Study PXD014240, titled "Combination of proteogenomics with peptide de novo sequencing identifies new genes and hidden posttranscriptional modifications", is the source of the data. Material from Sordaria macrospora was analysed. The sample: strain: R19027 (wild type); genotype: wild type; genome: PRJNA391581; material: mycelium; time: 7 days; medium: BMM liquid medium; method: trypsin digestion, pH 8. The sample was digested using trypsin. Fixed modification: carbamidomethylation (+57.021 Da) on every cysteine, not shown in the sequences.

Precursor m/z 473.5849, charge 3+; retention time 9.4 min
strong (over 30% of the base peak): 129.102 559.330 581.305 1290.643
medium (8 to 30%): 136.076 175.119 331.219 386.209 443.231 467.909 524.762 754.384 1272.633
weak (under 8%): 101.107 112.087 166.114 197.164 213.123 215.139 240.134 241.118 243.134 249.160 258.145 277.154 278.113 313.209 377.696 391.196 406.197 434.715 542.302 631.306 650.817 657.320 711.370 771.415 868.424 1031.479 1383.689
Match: KELYNPDVERR - very strong
Modified residues: none; Chemical formula: C61H99N19O20; Share of listed intensity explained: 88%; Bonds covered: 8 of 10; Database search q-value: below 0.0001; Species: Sordaria macrospora; Stretches of unproven order: P6-D7, V8-E9
Peak labels: 101.107 (a1) | 112.087 (immonium R-NH3) | 136.076 (immonium Y) | 166.114 (y2 2+) | 175.119 (y1) | 215.139 (int. EL-CO) | 240.134 (b2-H2O) | 241.118 (b2-NH3) | 243.134 (int. EL) | 249.160 (int. LY-CO) | 258.145 (b2) | 277.154 (int. LY) | 278.113 (int. YN) | 313.209 (y2-H2O) | 331.219 (y2) | 377.696 (y6-NH3 2+) | 386.209 (y6 2+) | 391.196 (int. LYN) | 406.197 (int. ELY) | 434.715 (y7-NH3 2+) | 443.231 (y7 2+) | 467.909 (prec-NH3 3+) | 524.762 (y8 2+) | 542.302 (y4-NH3) | 559.330 (y4) | 581.305 (y9 2+) | 631.306 (b5-NH3) | 754.384 (y6-NH3) | 771.415 (y6) | 868.424 (y7-NH3) | 1272.633 (y10-H2O) | 1290.643 (y10)